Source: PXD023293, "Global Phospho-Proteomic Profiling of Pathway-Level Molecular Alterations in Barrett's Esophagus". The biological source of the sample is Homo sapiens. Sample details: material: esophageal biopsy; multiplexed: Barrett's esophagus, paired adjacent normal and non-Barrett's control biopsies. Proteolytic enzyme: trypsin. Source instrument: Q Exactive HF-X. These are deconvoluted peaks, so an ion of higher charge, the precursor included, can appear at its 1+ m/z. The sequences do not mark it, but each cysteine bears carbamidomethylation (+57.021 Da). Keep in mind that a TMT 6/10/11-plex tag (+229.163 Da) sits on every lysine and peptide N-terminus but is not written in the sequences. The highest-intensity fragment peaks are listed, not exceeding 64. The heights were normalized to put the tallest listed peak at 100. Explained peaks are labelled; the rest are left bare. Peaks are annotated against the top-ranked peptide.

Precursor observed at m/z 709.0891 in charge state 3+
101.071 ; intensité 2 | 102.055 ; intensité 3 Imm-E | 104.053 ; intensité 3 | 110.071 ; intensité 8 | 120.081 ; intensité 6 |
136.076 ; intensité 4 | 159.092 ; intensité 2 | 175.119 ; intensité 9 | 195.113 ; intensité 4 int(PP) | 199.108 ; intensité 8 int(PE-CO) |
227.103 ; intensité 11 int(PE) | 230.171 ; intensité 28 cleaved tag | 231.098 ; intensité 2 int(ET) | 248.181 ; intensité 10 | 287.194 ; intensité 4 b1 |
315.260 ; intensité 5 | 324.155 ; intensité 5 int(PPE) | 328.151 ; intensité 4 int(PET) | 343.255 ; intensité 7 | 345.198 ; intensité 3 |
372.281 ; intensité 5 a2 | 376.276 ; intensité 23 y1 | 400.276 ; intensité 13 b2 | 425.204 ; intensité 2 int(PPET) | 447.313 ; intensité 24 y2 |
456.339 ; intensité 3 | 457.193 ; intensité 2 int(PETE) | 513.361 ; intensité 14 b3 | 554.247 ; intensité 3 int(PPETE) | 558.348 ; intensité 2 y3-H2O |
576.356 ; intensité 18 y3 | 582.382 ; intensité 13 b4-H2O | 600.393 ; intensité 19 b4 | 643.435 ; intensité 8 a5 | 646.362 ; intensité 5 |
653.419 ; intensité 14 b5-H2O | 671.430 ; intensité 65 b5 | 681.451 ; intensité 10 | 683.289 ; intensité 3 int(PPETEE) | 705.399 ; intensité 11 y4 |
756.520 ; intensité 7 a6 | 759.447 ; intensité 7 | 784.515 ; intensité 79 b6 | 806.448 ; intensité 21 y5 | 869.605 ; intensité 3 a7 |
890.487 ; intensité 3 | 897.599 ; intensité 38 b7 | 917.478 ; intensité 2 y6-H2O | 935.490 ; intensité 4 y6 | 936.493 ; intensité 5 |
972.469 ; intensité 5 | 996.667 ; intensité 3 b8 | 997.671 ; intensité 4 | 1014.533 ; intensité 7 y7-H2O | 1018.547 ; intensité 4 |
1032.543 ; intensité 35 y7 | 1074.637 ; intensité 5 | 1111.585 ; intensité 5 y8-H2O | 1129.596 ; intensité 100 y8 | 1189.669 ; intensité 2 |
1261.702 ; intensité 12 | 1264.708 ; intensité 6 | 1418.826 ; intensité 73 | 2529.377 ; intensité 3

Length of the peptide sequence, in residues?
16 residues in total.

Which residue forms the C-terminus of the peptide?
Lysine (K).

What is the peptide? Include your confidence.
- GIISALLVPPETEEAK (prob. 0.99)

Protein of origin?
Apolipoprotein B-100 (APOB, P04114), residues 159 to 174.

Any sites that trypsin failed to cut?
Count: 0.